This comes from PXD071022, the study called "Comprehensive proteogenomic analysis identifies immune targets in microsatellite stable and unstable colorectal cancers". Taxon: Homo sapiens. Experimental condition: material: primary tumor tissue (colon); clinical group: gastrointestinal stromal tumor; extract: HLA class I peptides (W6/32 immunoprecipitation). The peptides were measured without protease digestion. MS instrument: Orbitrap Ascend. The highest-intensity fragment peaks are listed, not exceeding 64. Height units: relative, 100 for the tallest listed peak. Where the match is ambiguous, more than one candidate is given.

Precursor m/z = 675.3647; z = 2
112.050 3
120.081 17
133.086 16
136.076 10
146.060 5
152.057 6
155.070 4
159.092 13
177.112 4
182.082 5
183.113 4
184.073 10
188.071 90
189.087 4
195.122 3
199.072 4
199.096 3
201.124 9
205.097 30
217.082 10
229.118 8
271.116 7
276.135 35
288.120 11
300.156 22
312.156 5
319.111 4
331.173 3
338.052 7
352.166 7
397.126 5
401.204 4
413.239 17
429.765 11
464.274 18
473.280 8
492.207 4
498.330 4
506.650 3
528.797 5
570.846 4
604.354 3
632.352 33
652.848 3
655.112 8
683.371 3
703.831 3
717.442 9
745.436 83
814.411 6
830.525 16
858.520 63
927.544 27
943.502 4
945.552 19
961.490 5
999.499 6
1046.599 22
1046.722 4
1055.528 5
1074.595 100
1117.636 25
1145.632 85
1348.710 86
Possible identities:
- RLQYAIISEAW (confident)
PTMs: none; Chemical formula: C63H96N16O17; Calculated monoisotopic mass: 1348.7139 Da; Mass error: +0.7 ppm; Intensity explained: 63%; Bonds covered: 6 of 10; Neutral mass: 1348.715 Da; Order not fixed by the main ion series: R1-A5
Peak assignments: 136.076: imm(Y), 159.092: imm(W), 183.113: internal-IS-H2O, 189.087: internal-SE-CO, 199.072: internal-SE-H2O, 201.124: internal-IS, 205.097: y1, 217.082: internal-SE, 276.135: y2, 288.120: internal-SEA, 401.204: internal-ISEA, 429.765: b7^2+, 464.274: b8-H2O^2+, 473.280: b8^2+, 492.207: y4, 528.797: b9-H2O^2+, 604.354: a5, 632.352: b5, 717.442: a6, 745.436: b6, 830.525: a7, 858.520: b7, 927.544: b8-H2O, 945.552: b8, 1046.599: a9, 1074.595: b9, 1117.636: a10, 1145.632: b10